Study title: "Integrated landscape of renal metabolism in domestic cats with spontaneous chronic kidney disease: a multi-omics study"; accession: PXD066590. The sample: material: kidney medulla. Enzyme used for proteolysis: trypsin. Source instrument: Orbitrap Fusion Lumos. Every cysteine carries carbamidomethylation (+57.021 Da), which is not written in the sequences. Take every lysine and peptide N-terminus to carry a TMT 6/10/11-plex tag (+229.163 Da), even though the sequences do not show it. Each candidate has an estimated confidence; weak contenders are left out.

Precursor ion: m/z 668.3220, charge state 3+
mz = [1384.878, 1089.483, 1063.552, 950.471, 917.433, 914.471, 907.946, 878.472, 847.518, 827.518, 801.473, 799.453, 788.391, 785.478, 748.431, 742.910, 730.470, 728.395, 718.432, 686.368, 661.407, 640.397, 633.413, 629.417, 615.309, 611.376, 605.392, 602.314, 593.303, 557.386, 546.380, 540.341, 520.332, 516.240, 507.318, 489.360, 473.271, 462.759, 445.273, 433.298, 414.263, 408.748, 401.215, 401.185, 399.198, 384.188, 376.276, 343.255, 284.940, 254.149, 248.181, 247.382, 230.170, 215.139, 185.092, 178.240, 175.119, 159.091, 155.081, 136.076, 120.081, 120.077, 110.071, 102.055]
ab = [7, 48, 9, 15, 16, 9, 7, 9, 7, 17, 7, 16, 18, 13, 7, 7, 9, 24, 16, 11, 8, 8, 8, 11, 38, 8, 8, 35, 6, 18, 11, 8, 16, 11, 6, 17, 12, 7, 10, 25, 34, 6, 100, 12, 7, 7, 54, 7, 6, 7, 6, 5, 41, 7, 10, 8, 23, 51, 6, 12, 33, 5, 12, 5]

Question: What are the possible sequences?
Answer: GWEWEGDWIVDPER
Probability correct: 99%

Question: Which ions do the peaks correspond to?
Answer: imm E = 102.055, imm W = 159.091, y1 = 175.119, intact tag = 230.170, y3-NH3 = 384.188, y3 = 401.215, a2 = 445.273, b2 = 473.271, y4 = 516.240, b3 = 602.314, y5 = 615.309, y6 = 728.395, b4 = 788.391, y7 = 914.471, b5 = 917.433, b7 = 1089.483

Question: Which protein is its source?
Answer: C2 domain-containing protein (MYOF, A0ABI7XJ63), residues 904 to 917.

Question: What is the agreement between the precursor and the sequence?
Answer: Calculated m/z: 668.3214; error: +0.9 ppm.

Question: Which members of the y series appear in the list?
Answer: y1, y3, y4, y5, y6 and y7.